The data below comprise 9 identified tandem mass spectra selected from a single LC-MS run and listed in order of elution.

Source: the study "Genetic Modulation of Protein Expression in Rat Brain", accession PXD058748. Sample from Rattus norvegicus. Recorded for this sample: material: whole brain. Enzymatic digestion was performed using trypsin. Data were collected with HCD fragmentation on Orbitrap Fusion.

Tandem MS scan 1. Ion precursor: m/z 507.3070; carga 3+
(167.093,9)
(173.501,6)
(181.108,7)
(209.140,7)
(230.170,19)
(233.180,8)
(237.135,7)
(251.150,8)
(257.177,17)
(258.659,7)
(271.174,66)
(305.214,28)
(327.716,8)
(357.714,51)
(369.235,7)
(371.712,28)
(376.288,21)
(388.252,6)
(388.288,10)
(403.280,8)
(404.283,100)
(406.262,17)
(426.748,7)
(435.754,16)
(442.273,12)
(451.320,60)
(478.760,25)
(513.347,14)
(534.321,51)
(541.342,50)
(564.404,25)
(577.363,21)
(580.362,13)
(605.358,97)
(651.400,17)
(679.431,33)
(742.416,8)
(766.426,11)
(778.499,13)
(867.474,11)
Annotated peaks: y1 at 451.320, y2 at 564.404, y3 at 679.431, y4 at 778.499, b1 at 406.262, b2 at 534.321, b3 at 605.358, b4 at 742.416, b4^2 at 371.712, b6^2 at 478.760, a3 at 577.363, int(HV-CO) at 209.140, int(HV) at 237.135, intact tag at 305.214
Plausible peptides:
- [+304.2071]-TQAHVDLK[+304.2071] (almost certain)
Modified residues: a TMTpro tag on the N-terminus and a TMTpro tag on K8
Calculated monoisotopic mass: 1518.9015 Da
Precursor mass error: -1.5 ppm
Species: Rattus norvegicus
Residues the ladder does not order: none

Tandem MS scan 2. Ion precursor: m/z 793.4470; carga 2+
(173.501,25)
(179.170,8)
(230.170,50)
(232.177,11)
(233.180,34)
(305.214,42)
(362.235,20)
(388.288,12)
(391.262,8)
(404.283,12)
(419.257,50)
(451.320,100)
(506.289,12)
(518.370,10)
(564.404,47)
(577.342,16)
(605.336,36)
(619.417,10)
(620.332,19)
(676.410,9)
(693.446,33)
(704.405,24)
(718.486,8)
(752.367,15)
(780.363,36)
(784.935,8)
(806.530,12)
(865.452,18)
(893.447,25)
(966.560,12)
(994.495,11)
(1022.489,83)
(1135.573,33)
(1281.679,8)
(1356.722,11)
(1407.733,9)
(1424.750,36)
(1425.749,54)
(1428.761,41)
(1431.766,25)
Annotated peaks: y1 at 451.320, y2 at 564.404, y3 at 693.446, y4 at 806.530, y5 at 966.560, b1 at 362.235, b2 at 419.257, b3 at 506.289, b4 at 620.332, b5 at 780.363, b6 at 893.447, b7 at 1022.489, b8 at 1135.573, a2 at 391.262, a5 at 752.367, a6 at 865.452, a7 at 994.495, parent-NH3^2 at 784.935, intact tag at 305.214
Plausible peptides:
- [+304.2071]-GGSNC[+57.0215]LEIK[+304.2071] (almost certain)
Modified residues: a TMTpro tag on the N-terminus, carbamidomethylation on C5 and a TMTpro tag on K9
Calculated monoisotopic mass: 1584.8791 Da
Precursor mass error: +0.2 ppm
Residues the ladder does not order: none

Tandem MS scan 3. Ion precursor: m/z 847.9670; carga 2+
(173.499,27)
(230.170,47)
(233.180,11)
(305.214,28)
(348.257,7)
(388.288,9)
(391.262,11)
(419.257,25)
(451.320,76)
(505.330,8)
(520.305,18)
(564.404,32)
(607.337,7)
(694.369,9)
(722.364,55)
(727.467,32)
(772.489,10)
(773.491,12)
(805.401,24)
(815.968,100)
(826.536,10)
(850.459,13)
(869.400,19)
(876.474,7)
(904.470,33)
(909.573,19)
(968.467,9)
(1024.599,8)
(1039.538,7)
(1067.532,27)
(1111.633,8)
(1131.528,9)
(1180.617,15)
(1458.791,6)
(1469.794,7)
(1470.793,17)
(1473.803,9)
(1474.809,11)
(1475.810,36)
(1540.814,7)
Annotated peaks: y1 at 451.320, y2 at 564.404, y3 at 727.467, y4 at 826.536, b1 at 419.257, b2 at 520.305, b3 at 607.337, b4 at 722.364, b5 at 869.400, b6 at 968.467, b7 at 1131.528, y5-CH4SO at 909.573, y6-CH4SO at 1024.599, y7-CH4SO at 1111.633, b5-CH4SO at 805.401, b6-CH4SO at 904.470, b7-CH4SO at 1067.532, b8-CH4SO at 1180.617, a1 at 391.262, a4 at 694.369, parent-CH4SO^2 at 815.968, intact tag at 305.214
Plausible peptides:
- [+304.2071]-NTSDM[+15.9949]VYLK[+304.2071] (almost certain)
Modified residues: a TMTpro tag on the N-terminus, oxidation on M5 and a TMTpro tag on K9
Calculated monoisotopic mass: 1693.9206 Da
Precursor mass error: -0.7 ppm
Species: Rattus norvegicus
Residues the ladder does not order: none

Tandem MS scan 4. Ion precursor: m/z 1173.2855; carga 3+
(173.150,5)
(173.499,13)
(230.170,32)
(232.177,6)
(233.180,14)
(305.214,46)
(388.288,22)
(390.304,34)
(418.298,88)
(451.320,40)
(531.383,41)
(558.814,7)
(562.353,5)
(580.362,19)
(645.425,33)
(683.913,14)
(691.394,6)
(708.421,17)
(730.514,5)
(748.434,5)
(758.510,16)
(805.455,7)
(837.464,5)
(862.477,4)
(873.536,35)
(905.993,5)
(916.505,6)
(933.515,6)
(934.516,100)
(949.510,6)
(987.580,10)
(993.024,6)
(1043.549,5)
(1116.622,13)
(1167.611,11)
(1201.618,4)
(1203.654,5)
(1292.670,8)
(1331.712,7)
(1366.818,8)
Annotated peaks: y1 at 451.320, y2 at 580.362, y3 at 708.421, y4 at 837.464, y5 at 934.516, y6 at 1366.818, y6^2 at 683.913, y7^2 at 748.434, y8^2 at 805.455, y9^2 at 862.477, y10^2 at 905.993, y11^2 at 949.510, y12^2 at 993.024, y13^2 at 1043.549, y16^2 at 1201.618, b1 at 418.298, b2 at 531.383, b3 at 645.425, b4 at 758.510, b5 at 873.536, b6 at 987.580, b7 at 1116.622, b8 at 1203.654, b9 at 1331.712, b18^2 at 1292.670, y2-H2O at 562.353, y3-NH3 at 691.394, y5-H2O at 916.505, a1 at 390.304, a4 at 730.514, parent-NH3^3 at 1167.611, intact tag at 305.214
Plausible peptides:
- [+304.2071]-IINLDNESQTTSSSNNEK[+304.2071]PEQEK[+304.2071] (almost certain)
Modified residues: a TMTpro tag on the N-terminus, a TMTpro tag on K18 and a TMTpro tag on K23
Calculated monoisotopic mass: 3516.8365 Da
Precursor mass error: -0.5 ppm
Species: Rattus norvegicus
Residues the ladder does not order: none

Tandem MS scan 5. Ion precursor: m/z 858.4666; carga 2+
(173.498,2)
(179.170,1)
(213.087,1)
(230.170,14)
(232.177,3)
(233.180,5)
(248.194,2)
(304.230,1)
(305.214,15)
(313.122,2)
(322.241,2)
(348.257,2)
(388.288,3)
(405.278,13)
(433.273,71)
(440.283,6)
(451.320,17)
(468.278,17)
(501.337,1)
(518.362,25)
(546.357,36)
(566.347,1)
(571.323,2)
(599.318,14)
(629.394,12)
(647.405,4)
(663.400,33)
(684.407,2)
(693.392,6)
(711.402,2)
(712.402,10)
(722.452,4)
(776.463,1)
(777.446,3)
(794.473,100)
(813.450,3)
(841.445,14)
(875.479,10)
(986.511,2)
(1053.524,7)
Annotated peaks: y1 at 451.320, y2 at 566.347, y3 at 663.400, y5 at 875.479, b1 at 468.278, b2 at 599.318, b3 at 712.402, b4 at 841.445, b6 at 1053.524, y6-H2O at 986.511, a1 at 440.283, a2 at 571.323, a3 at 684.407, a4 at 813.450, intact tag at 305.214
Plausible peptides:
- [+304.2071]-YMLEPDPDK[+304.2071] (highly likely)
Modified residues: a TMTpro tag on the N-terminus and a TMTpro tag on K9
Calculated monoisotopic mass: 1714.9097 Da
Precursor mass error: +5.2 ppm
Residues the ladder does not order: P5-D6

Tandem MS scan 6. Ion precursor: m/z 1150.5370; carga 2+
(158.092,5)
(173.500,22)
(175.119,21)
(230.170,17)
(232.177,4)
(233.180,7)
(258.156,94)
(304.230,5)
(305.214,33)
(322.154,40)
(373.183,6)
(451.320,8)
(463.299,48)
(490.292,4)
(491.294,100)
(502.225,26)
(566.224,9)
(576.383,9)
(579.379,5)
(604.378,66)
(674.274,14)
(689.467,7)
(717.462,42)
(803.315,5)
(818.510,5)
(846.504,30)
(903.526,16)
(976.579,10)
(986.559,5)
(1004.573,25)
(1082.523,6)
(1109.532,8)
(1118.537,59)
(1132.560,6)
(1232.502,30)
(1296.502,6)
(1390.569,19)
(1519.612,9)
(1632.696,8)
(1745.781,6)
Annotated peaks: y1 at 175.119, y2 at 322.154, y4 at 566.224, y12 at 1296.502, b1 at 491.294, b2 at 604.378, b3 at 717.462, b4 at 846.504, b5 at 903.526, b6 at 1004.573, y1-NH3 at 158.092, y2-CH4SO at 258.156, y3-CH4SO at 373.183, y4-CH4SO at 502.225, y6-CH4SO at 674.274, y7-CH4SO at 803.315, y12-CH4SO at 1232.502, y14-CH4SO at 1390.569, y15-CH4SO at 1519.612, y16-CH4SO at 1632.696, y17-CH4SO at 1745.781, b6-H2O at 986.559, a1 at 463.299, a2 at 576.383, a3 at 689.467, a4 at 818.510, a6 at 976.579, parent-CH4SO^2 at 1118.537, intact tag at 305.214
Plausible peptides:
- [+304.2071]-WLLEGTPSSASEGDEDM[+15.9949]R (almost certain)
Modified residues: a TMTpro tag on the N-terminus and oxidation on M17
Calculated monoisotopic mass: 2299.0599 Da
Precursor mass error: -0.2 ppm
Species: Rattus norvegicus
Residues the ladder does not order: P7-D14, E15-D16

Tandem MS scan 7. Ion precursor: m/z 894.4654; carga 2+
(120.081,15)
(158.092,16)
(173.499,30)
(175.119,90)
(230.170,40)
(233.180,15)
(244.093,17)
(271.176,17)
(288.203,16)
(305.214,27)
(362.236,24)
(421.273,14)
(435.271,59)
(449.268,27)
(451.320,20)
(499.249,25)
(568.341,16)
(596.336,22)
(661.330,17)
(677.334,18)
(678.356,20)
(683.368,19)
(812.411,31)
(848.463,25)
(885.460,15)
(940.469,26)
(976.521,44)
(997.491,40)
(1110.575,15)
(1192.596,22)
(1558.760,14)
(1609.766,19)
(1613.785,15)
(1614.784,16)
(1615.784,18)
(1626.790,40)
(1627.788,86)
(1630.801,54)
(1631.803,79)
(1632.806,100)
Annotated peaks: y1 at 175.119, y2 at 288.203, y3 at 435.271, y5 at 678.356, y7 at 848.463, y8 at 976.521, y10 at 1192.596, b1 at 362.236, b2 at 449.268, b3 at 596.336, b4 at 683.368, b5 at 812.411, b6 at 940.469, b7 at 997.491, b8 at 1110.575, y1-NH3 at 158.092, y2-NH3 at 271.176, y5-NH3 at 661.330, a2 at 421.273, a3 at 568.341, parent-H2O^2 at 885.460, int(NE) at 244.093, F immonium at 120.081, intact tag at 305.214
Plausible peptides:
- [+304.2071]-GSFSEQGINEFLR (almost certain)
Modified residues: a TMTpro tag on the N-terminus
Calculated monoisotopic mass: 1786.9175 Da
Precursor mass error: -0.7 ppm
Residues the ladder does not order: N9-E10

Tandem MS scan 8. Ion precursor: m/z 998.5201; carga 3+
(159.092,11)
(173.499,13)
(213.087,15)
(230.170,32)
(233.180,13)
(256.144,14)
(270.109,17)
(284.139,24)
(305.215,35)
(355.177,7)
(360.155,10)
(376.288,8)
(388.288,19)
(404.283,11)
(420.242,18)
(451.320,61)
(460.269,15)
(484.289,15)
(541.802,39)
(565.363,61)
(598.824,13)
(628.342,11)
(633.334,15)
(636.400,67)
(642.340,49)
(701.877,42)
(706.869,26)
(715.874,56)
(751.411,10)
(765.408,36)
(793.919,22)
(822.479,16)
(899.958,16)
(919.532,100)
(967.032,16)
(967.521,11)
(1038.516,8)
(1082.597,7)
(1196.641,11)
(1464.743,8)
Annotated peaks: y1 at 451.320, y2 at 565.363, y3 at 636.400, y4 at 822.479, y5 at 919.532, y5^2 at 460.269, y10 at 1464.743, b1 at 420.242, b3^2 at 484.289, b4 at 1082.597, b4^2 at 541.802, b5 at 1196.641, b5^2 at 598.824, b6^2 at 642.340, b7^2 at 715.874, b8^2 at 765.408, b9^2 at 793.919, b11^2 at 899.958, b6-H2O^2 at 633.334, b7-H2O^2 at 706.869, int(PD) at 213.087, int(PW-CO) at 256.144, int(GPD) at 270.109, int(PW) at 284.139, int(PWA) at 355.177, int(PDF) at 360.155, W immonium at 159.092, intact tag at 305.215
Plausible peptides:
- [+304.2071]-DK[+304.2071]DDNSFVGPDFEPWANK[+304.2071] (almost certain)
Modified residues: a TMTpro tag on the N-terminus, a TMTpro tag on K2 and a TMTpro tag on K18
Calculated monoisotopic mass: 2992.5388 Da
Precursor mass error: -0.1 ppm
Residues the ladder does not order: K2-D3, P10-D11, F12-E13

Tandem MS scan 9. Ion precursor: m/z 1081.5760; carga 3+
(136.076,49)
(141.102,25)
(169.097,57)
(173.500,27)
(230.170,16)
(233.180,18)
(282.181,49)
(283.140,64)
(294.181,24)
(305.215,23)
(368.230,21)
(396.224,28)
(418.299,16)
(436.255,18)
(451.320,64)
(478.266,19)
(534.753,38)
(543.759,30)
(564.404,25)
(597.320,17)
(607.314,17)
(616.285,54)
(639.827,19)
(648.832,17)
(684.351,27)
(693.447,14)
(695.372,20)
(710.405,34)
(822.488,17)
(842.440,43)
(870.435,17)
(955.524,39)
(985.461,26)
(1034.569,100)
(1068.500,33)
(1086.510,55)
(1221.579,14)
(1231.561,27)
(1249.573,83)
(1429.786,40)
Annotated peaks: y1 at 451.320, y2 at 564.404, y3 at 693.447, y4 at 822.488, y6 at 1034.569, y10 at 1429.786, b2 at 597.320, b3 at 710.405, b4 at 870.435, b5 at 985.461, b6 at 1086.510, b7 at 1249.573, b6-H2O at 1068.500, b7-H2O at 1231.561, a4 at 842.440, a7 at 1221.579, int(PA-CO) at 141.102, int(PA) at 169.097, int(PAL) at 282.181, int(PAN) at 283.140, int(PANI) at 396.224, Y immonium at 136.076, intact tag at 305.215
Plausible peptides:
- [+304.2071]-YELC[+57.0215]DTYPALLAVPANIPDEELK[+304.2071] (almost certain)
Modified residues: a TMTpro tag on the N-terminus, carbamidomethylation on C4 and a TMTpro tag on K23
Calculated monoisotopic mass: 3241.7078 Da
Precursor mass error: -0.5 ppm
Species: Rattus norvegicus
Residues the ladder does not order: Y1-E2, P8-V13, P14-I17, P18-D19